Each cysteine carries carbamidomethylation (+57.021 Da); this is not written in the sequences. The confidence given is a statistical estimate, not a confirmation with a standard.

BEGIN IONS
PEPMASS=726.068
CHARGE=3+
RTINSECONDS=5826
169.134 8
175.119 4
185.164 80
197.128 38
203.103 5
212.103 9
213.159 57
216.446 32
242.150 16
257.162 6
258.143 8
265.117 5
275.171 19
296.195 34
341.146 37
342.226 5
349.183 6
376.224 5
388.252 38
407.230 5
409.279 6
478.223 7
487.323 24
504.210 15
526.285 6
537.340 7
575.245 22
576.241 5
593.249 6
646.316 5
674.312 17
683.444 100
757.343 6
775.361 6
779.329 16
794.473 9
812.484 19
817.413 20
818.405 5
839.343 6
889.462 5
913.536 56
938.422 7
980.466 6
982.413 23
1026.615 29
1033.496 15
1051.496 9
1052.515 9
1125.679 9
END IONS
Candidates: {"IVYTPNEYAVLTEPVVLQK": "99%"}
Modifications: none
Chemical formula: C102H162N22O30
Share of listed intensity explained: 82%
Cleavages seen: 12 of 18
From protein: DNA-directed RNA polymerase subunit beta (rpoB, Q8DS46)
Protein positions: 334-352
Order not fixed by the main ion series: I1-V2, T4-E7, P14-V15, Q18-K19
Peaks accounted for: y2 at 275.17; y3 at 388.25; y4 at 487.32; y6 at 683.44; y6++ at 342.23; y7 at 812.48; y8 at 913.54; y9 at 1026.62; y10 at 1125.68; b2 at 213.16; b3 at 376.22; b7 at 817.41; b8 at 980.47; b9 at 1051.50; y2-H2O at 257.16; y2-NH3 at 258.14; y7-H2O at 794.47; b9-H2O at 1033.50; a2 at 185.16; int(PV-CO) at 169.13; int(PV) at 197.13; int(PN) at 212.10; int(LQ) at 242.15; int(YT) at 265.12; int(PVV) at 296.20; int(PNE) at 341.15; int(PVVL) at 409.28; int(PNEY) at 504.21; int(PVVLQ) at 537.34; int(PNEYA) at 575.25; int(PNEYAV) at 674.31

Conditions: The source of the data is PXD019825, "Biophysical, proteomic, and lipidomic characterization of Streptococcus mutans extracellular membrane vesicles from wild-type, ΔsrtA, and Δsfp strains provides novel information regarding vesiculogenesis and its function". The sample under study is from Streptococcus mutans serotype C. Recorded for this sample: material: cytoplasmic membrane; medium: Terleckyj defined medium; genotype: sfp deletion. Cleavage enzyme: trypsin. The spectra were recorded on Q Exactive HF.